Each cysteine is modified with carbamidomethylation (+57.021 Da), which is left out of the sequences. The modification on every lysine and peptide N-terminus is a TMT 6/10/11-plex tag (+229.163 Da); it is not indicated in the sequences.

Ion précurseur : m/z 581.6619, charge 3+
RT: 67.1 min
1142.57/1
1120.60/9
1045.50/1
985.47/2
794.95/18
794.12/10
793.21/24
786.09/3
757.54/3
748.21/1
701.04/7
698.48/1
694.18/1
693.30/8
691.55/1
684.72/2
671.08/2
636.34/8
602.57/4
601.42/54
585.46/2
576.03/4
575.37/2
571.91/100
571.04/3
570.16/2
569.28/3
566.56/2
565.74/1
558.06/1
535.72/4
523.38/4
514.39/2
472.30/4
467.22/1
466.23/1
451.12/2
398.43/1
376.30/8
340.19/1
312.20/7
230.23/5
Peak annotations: 376.30 = y1 +K | 601.42 = y3 +PQ | 1045.50 = y7 | 523.38 = y7++ | 636.34 = y9++ +LL | 701.04 = y10++ +E | 472.30 = b2 +IE | 1142.57 = b8 | 571.91 = b8++ | 684.72 = b10++ +PQ | 514.39 = y7-H2O++ | 571.04 = y8-H2O++ | 576.03 = precursor-H2O+++ | 602.57 = y3 13C
Call: IELLGSYDPQK, carrying a sodium ion in place of a proton (+21.982 Da) at an undetermined site (high)
Measured neutral mass: 1741.964 Da

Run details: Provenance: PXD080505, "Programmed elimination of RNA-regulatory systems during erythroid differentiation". The study covers Homo sapiens and Mus musculus. Conditions of this sample: material: sorted blood reticulocytes; method: TMT multiplexed, SPS-MS3 with FAIMS; fraction: BPRP fraction 11. Enzyme used for proteolysis: trypsin. Acquired with CID fragmentation. The fragment scans are low resolution (about ±0.5 m/z).